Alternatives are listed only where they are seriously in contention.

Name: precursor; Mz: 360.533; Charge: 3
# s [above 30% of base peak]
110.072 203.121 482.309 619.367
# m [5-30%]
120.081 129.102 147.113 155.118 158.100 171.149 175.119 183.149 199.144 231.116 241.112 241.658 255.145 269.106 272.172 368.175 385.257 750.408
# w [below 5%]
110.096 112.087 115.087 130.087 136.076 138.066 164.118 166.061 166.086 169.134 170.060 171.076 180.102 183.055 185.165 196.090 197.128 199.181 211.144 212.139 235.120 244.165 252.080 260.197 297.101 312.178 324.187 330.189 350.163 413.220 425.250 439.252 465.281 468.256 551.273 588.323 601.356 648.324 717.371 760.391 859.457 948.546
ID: MVVMHPLPR, probability 0.99
PTMs: none; Bond coverage: 8 of 8; Residues whose order the peaks leave open: none
Peak labels: [(175.119, "y1 +R"), (272.172, "y2 +P"), (385.257, "y3 +L"), (482.309, "y4 +P"), (241.658, "y4^2"), (619.367, "y5 +H"), (750.408, "y6 +M"), (948.546, "y8 +VV"), (231.116, "b2 +MV"), (255.145, "y2-17"), (465.281, "y4-17"), (203.121, "a2"), (171.149, "internal-VV-28"), (183.149, "internal-PL-28"), (199.144, "internal-VV"), (211.144, "internal-PL"), (235.120, "internal-HP"), (241.112, "internal-MH-28"), (269.106, "internal-MH"), (368.175, "internal-VMH"), (110.072, "imm H"), (112.087, "imm R-17")]

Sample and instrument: Species in the dataset: Spodoptera frugiperda and Trichoplusia ni. Sample details: strain: Sf21; material: cells; extract: tryptic peptides, high pH reversed-phase prefractionated; method: MaxQuant Andromeda peak list, HCD FTMS. The proteins underwent trypsin digestion. Fragment m/z values are singly charged equivalents where a charge could be assigned, and as recorded otherwise.